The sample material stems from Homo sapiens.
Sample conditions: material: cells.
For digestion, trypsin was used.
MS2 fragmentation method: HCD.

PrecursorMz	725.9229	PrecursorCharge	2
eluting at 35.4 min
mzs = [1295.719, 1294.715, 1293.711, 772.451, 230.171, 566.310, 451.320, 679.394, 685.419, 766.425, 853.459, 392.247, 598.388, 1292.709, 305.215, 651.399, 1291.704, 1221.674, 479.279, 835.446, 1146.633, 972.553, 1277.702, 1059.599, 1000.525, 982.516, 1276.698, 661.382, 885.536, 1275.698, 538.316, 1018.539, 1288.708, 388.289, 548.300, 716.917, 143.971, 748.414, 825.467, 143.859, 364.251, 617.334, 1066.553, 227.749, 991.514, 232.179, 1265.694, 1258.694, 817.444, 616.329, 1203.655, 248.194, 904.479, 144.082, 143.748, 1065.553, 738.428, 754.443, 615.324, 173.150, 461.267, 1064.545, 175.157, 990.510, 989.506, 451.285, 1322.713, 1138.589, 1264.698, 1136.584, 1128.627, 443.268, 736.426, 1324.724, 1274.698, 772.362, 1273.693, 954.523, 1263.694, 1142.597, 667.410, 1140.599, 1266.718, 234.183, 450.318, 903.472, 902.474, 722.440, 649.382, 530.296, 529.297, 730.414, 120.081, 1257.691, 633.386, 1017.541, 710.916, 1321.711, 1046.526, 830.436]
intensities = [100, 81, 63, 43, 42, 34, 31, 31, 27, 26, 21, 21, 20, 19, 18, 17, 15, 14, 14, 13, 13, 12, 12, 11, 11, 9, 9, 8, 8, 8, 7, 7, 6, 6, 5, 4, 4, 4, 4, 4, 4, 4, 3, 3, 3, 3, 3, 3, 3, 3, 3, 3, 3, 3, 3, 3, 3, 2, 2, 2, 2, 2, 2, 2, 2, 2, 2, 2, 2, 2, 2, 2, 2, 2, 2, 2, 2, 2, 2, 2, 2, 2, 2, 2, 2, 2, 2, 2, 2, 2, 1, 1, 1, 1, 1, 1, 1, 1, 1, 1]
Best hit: [+304.2071]-SSSISSFK[+304.2071], 99%
Modified residues: a TMTpro tag on the N-terminus and a TMTpro tag on K8
Elemental formula: C52[13C]14H109N11[15N]4O20
Cleavages seen: 7 of 7
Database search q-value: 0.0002
Source protein: Plastin-2 (LCP1, P13796)
Protein's organism: Homo sapiens
Precursor neutral mass: 1449.831 Da
Peak identities: 451.320 (y1), 598.388 (y2), 685.419 (y3), 772.451 (y4), 885.536 (y5), 443.268 (y5^2+), 1059.599 (y7), 392.247 (b1), 479.279 (b2), 566.310 (b3), 679.394 (b4), 766.425 (b5), 853.459 (b6), 1000.525 (b7), 667.410 (y3-H2O), 754.443 (y4-H2O), 461.267 (b2-H2O), 548.300 (b3-H2O), 661.382 (b4-H2O), 748.414 (b5-H2O), 835.446 (b6-H2O), 982.516 (b7-H2O), 364.251 (a1), 451.285 (a2), 538.316 (a3), 651.399 (a4), 738.428 (a5), 825.467 (a6), 716.917 (parent-H2O^2+), 120.081 (Imm-F), 305.215 (whole tag)